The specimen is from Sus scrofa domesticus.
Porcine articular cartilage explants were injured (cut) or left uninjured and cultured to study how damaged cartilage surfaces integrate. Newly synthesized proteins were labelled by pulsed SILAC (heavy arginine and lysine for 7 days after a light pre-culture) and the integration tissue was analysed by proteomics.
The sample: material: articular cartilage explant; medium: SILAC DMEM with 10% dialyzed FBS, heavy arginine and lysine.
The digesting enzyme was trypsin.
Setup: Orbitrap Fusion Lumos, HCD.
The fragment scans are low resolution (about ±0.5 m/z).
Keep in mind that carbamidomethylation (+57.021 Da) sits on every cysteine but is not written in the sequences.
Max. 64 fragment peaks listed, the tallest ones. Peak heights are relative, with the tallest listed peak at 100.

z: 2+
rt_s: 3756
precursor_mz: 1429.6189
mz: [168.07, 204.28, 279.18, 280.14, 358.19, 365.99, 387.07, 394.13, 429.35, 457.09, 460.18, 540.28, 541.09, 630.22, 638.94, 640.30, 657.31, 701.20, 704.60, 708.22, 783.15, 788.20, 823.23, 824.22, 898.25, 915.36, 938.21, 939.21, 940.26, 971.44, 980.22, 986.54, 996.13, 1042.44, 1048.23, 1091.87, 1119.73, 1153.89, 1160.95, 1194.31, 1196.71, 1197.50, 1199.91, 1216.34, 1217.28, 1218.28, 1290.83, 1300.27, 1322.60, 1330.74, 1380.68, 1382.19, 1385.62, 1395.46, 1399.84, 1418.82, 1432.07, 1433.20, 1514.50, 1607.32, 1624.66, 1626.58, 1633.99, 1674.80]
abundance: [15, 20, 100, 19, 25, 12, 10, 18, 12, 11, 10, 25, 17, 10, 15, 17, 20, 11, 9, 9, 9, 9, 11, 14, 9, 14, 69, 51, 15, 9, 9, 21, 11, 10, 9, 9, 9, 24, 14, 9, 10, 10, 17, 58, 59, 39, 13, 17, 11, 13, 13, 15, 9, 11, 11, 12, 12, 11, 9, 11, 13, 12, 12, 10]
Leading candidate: EEVVTVGNSVDQGLSQPTDDSCFDPY
Probability: 0.90
Calculated mass: 2857.2236 Da; Precursor error: -0.1 ppm; Matched intensity: 30%; Bond coverage: 9 of 25; Residues whose order the peaks leave open: E1-V3, T5-V6, G7-S9, V10-Q16, P17-D20, C22-F23, P25-Y26
Ions assigned: y2 279.18, b3 358.19, y3 394.13, b4 457.09, b5-H2O 540.28, b6 657.31, y5 701.20, y6 788.20, b9-NH3 898.25, b9 915.36, a10 986.54, y10 1216.34, b16-H2O 1624.66